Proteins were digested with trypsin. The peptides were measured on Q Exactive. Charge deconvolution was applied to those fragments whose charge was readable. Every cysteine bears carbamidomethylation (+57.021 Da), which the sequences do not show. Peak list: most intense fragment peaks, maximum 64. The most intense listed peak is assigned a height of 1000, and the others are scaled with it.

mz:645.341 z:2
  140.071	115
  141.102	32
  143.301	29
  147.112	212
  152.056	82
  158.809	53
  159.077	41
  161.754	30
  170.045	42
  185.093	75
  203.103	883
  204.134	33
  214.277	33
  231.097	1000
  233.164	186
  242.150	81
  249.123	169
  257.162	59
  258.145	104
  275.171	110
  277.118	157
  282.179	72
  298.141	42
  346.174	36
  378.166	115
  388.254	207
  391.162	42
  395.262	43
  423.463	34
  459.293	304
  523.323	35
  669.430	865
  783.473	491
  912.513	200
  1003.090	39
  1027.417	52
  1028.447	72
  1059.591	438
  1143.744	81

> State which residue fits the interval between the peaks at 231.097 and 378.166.
The observed gap, 147.069, agrees with the residue mass of phenylalanine (F), 147.068.

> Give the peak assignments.
147.112 y1
203.103 a2
231.097 b2
242.150 int. LQ
249.123 int. EF-28
257.162 y2-18
258.145 y2-17
275.171 y2
277.118 int. EF
282.179 int. PLA
378.166 b3
388.254 y3
391.162 int. FEN
395.262 int. PLAL
459.293 y4
523.323 int. PLALQ
669.430 y6
783.473 y7
912.513 y8
1059.591 y9

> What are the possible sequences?
TEFENPLALQK (prob. 99%)

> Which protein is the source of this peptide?
Zinc finger protein ztf-7 (ztf-7, Q20448), residues 510 to 520.

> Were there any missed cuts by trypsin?
None were missed.